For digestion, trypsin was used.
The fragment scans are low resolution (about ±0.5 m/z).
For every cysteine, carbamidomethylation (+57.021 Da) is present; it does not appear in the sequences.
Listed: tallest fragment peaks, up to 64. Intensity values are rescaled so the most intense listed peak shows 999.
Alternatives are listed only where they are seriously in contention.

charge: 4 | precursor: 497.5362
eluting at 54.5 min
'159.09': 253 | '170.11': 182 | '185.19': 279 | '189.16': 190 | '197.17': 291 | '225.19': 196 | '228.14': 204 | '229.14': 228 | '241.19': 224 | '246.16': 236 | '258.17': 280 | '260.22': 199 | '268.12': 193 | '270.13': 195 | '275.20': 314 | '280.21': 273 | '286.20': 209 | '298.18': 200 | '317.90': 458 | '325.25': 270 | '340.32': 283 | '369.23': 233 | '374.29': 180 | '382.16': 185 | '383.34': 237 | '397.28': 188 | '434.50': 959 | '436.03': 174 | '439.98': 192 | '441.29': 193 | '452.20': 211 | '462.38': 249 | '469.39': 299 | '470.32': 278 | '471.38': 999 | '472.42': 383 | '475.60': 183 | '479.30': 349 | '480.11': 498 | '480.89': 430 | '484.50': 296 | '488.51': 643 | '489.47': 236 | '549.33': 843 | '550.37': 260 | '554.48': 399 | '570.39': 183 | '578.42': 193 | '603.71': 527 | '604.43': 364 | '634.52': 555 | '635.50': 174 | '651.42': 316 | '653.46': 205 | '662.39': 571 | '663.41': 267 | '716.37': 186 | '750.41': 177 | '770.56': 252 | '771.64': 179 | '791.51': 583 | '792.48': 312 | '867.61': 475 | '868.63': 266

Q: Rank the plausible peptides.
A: FRSTGLELDTPSLVPVKK
ID confidence: firm

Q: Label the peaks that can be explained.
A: 275.20 is y2, 374.29 is y3, 471.38 is y4, 570.39 is y5, 770.56 is y7, 867.61 is y8, 434.50 is y8++, 549.33 is b5, 662.39 is b6, 791.51 is b7, 472.42 is y4 isotope, 550.37 is b5 isotope, 792.48 is b7 isotope, 868.63 is y8 isotope

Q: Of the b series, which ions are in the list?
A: b5, b6 and b7.

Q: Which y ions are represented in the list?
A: y2, y3, y4, y5, y7 and y8.